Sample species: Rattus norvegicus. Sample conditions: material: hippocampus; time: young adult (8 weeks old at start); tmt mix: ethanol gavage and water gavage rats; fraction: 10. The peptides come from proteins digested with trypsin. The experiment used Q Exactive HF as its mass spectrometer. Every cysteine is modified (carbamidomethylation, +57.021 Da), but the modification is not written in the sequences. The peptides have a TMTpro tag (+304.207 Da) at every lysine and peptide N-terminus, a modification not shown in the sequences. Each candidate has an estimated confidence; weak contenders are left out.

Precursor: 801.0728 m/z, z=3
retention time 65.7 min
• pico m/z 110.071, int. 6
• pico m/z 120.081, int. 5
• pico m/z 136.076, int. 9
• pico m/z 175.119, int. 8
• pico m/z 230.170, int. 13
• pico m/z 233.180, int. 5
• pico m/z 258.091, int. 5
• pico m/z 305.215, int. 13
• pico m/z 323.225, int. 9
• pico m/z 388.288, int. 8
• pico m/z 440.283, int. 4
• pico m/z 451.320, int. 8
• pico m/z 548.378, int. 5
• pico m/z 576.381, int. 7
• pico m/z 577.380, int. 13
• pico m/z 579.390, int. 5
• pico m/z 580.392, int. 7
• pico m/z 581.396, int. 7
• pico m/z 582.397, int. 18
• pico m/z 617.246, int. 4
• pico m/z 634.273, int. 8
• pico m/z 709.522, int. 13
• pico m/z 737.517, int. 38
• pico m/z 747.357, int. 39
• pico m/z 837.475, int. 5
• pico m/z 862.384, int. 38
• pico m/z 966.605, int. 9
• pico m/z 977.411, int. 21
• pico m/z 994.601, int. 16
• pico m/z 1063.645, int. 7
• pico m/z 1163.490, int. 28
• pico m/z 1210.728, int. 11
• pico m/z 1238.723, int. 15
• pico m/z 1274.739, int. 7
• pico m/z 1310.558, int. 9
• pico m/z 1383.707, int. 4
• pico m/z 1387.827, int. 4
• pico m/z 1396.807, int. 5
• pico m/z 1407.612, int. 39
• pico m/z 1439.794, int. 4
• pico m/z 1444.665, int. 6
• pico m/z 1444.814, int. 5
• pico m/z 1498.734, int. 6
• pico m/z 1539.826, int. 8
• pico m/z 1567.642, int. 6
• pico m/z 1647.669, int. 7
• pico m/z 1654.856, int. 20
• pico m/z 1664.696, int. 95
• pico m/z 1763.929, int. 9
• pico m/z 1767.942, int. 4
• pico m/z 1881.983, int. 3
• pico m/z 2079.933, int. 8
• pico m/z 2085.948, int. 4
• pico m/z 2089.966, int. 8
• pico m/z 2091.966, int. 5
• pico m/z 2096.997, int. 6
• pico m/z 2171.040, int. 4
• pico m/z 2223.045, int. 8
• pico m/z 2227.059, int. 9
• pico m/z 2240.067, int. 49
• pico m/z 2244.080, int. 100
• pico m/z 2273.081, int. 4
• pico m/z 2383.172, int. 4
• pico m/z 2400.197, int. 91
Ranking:
1. KPCPFWN(+0.98)DINQCGR, 0.99
PTMs: deamidation on N7
Elemental formula: C93[13C]14H163N25[15N]4O29S2
Explained intensity: 49%
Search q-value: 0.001
Species: Rattus norvegicus
Order not shown by the fragments: Q11-G13
Peak assignments: 120.081 imm. F, 175.119 y1, 258.091 internal PC, 305.215 tag ion, 617.246 y5-NH3, 634.273 y5, 709.522 a1, 737.517 b1, 747.357 y6, 862.384 y7, 966.605 a3, 977.411 y8, 994.601 b3, 1163.490 y9, 1210.728 a5, 1238.723 b5, 1310.558 y10, 1407.612 y11, 1539.826 b7, 1567.642 y12, 1647.669 y13-NH3, 1654.856 b8, 1664.696 y13, 1767.942 b9, 1881.983 b10